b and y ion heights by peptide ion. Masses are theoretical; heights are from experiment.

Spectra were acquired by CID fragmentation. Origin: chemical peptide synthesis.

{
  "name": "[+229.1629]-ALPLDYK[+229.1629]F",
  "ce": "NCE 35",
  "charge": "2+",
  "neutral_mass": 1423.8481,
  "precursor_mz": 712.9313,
  "x": [301.207,414.291,506.289,511.344,523.344,562.831,624.428,630.392,686.407,739.455,801.434,902.518,914.518,1011.571,1124.655],
  "rel": [42,60,6,3,10,4,7,54,100,78,9,3,4,95,15],
  "annotation": ["b1","b2","y6^2","b3","y2","y7^2","b4","b7^2","y3","b5","y4","b6","y5","y6","y7"]
}

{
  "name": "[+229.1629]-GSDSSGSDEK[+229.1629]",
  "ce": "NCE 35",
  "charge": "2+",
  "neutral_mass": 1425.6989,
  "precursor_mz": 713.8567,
  "x": [287.192,374.224,376.276,489.251,505.318,576.283,620.345,663.315,707.377,720.336,764.399,807.368,851.431,922.395,938.463,1051.438,1053.490,1140.522],
  "rel": [3,6,21,99,87,6,6,7,2,2,11,4,10,100,89,16,4,4],
  "annotation": ["b1","b2","y1","b3","y2","b4","y3","b5","y4","b6","y5","b7","y6","b8","y7","b9","y8","y9"]
}

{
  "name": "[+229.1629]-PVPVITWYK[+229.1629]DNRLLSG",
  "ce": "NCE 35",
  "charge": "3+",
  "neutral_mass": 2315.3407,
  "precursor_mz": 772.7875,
  "x": [426.291,545.341,566.338,622.413,647.869,659.383,735.497,740.909,791.433,829.490,836.544,847.975,886.511,897.509,946.036,964.562,995.570,1021.104,1022.624,1131.668,1294.732,1480.811,1581.859],
  "rel": [15,2,2,8,2,63,20,6,3,100,6,4,5,1,51,2,4,1,2,3,2,1,2],
  "annotation": ["b2","y5","y8^2","b4","y9^2","y6","b5","y10^2","y11^2","b10^2","b6","y12^2","b11^2","y13^2","y14^2","b12^2","y15^2","b13^2","b7","y8","y9","y10","y11"]
}

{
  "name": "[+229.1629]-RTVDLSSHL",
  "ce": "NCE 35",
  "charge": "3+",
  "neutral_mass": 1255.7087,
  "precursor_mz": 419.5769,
  "x": [132.102,178.600,269.161,293.697,351.211,356.193,386.271,407.753,443.225,451.269,487.319,494.785,556.309,563.314,671.336,988.562],
  "rel": [2,2,5,1,46,6,7,9,2,12,1,100,14,95,1,2],
  "annotation": ["y1","y3^2","y2","b3^2","b4^2","y3","b1","b5^2","y4","b6^2","b2","b7^2","y5","b8^2","y6","b7"]
}

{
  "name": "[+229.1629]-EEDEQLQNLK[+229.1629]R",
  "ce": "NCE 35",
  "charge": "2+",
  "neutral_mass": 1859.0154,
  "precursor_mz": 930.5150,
  "x": [359.213,488.255,532.377,564.856,603.282,629.377,645.461,686.891,732.325,751.412,759.504,843.459,860.383,887.562,973.468,1000.646,1101.526,1128.705,1215.569,1257.748,1328.653,1372.775,1501.817,1685.911],
  "rel": [21,26,7,13,100,44,11,24,26,33,19,81,36,27,16,19,17,24,13,83,13,20,24,29],
  "annotation": ["b1","b2","y2","y7^2","b3","y8^2","y3","y9^2","b4","y10^2","y4","b10^2","b5","y5","b6","y6","b7","y7","b8","y8","b9","y9","y10","b10"]
}